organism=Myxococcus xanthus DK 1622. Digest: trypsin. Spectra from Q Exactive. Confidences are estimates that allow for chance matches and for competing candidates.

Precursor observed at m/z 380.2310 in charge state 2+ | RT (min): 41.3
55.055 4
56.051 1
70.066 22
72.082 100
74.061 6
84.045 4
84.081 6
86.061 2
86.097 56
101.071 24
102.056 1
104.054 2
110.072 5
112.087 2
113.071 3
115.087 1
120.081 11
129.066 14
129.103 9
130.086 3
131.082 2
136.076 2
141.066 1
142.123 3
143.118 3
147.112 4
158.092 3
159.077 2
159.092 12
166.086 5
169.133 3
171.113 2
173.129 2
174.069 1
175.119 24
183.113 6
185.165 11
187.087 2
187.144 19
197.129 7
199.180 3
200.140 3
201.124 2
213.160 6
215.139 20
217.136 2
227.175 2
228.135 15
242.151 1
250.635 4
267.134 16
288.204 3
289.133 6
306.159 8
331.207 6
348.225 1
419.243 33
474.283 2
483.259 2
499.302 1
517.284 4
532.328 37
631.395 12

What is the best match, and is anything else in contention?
{"GAVLLMR": 0.99}

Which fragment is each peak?
72.08: immonium V | 86.10: immonium L/I | 101.07: a2 | 104.05: immonium M | 112.09: immonium R-NH3 | 129.07: b2 | 143.12: internal-AV-CO | 158.09: y1-NH3 | 171.11: internal-AV | 175.12: y1 | 185.17: internal-VL-CO | 199.18: internal-LL-CO | 200.14: a3 | 213.16: internal-VL | 227.18: internal-LL | 228.14: b3 | 289.13: y2-NH3 | 306.16: y2 | 419.24: y3 | 532.33: y4 | 631.40: y5

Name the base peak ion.
That's immonium V at m/z 72.082, in other words the immonium ion of valine.

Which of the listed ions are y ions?
y1, y2, y3, y4 and y5.

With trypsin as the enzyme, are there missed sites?
The peptide contains none.